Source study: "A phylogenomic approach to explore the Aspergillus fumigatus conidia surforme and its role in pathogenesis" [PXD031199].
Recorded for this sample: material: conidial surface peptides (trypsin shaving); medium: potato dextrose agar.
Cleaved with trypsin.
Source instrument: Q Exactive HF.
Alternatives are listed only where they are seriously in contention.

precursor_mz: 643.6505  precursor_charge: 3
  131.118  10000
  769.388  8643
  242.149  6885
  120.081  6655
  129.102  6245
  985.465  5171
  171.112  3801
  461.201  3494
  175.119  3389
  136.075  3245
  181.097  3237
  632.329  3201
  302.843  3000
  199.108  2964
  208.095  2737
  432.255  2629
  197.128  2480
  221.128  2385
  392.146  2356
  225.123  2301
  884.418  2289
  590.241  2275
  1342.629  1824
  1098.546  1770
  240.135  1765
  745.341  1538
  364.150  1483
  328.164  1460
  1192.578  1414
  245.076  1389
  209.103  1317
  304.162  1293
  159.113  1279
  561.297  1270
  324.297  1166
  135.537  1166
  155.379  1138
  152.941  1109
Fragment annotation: immonium F (120.081); internal-PT-28 (171.112); y1 (175.119); internal-PT-18 (181.097); internal-PT (199.108); internal-HA (209.103); b2-17 (225.123); b2 (242.149); internal-DE (245.076); y2 (304.162); internal-TFD (364.150); internal-FDE (392.146); y3 (432.255); internal-PTFD (461.201); y4 (561.297); internal-PTFDE (590.241); y5 (632.329); y12^2 (745.341); y6 (769.388); y7 (884.418); y8 (985.465); y9 (1098.546); y11 (1342.629)
Matches: {"LQPTFDEITDHAEKER": "firm"}
Modified residues: none
Mass error: +1.1 ppm